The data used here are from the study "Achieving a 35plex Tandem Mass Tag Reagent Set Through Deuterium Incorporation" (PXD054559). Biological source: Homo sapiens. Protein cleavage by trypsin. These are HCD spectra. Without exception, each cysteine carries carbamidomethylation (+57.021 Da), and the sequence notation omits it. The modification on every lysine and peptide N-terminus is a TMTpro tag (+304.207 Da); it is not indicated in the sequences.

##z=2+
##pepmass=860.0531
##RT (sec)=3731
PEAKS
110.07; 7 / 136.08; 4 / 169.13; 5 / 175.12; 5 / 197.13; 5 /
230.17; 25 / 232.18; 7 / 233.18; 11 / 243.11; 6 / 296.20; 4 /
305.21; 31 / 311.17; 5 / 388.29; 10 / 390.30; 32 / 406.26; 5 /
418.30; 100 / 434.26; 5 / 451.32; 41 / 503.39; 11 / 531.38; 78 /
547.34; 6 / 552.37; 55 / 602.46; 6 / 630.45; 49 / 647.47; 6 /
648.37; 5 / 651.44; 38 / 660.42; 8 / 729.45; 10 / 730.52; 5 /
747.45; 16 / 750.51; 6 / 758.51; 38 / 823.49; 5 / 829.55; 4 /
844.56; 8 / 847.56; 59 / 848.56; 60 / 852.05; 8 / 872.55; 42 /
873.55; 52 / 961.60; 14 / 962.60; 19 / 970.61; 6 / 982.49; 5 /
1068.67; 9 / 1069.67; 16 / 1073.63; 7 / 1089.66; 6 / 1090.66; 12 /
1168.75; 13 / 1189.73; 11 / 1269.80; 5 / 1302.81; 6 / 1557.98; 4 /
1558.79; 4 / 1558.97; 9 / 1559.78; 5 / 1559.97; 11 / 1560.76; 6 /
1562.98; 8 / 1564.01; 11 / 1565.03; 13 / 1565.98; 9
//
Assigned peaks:
y1+ +K	451.32
y2+ +T	552.37
y3+ +V	651.44
y4+ +V	750.51
y5+ +P	847.56
y6+ +N	961.60
y7+ +Q	1089.66
b1+ +L	418.30
b2+ +I	531.38
b3+ +V	630.45
b4+ +Q	758.51
b5+ +N	872.55
b7+ +PV	1068.67
y5-H2O+	829.55
a1+	390.30
a2+	503.39
a3+	602.46
a4+	730.52
a5+	844.56
PV-CO internal	169.13
PV internal	197.13
QN internal	243.11
PVV internal	296.20
NPV internal	311.17
whole tag	305.21
y5+ isotope	848.56
Proposed sequence: LIVQNPVVTK
Chance of being right: 0.99
Alternative assignments: n/a
Mods: only the fixed ones
Monoisotopic mass: 1718.0951 Da
Share of listed intensity explained: 66%
Cleavages seen: 9 of 9
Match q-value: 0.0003
Protein: Ubiquitin carboxyl-terminal hydrolase 34 (USP34, Q70CQ2)
Location: 2818-2827
Protein's organism: Homo sapiens
Neutral mass: 1718.092 Da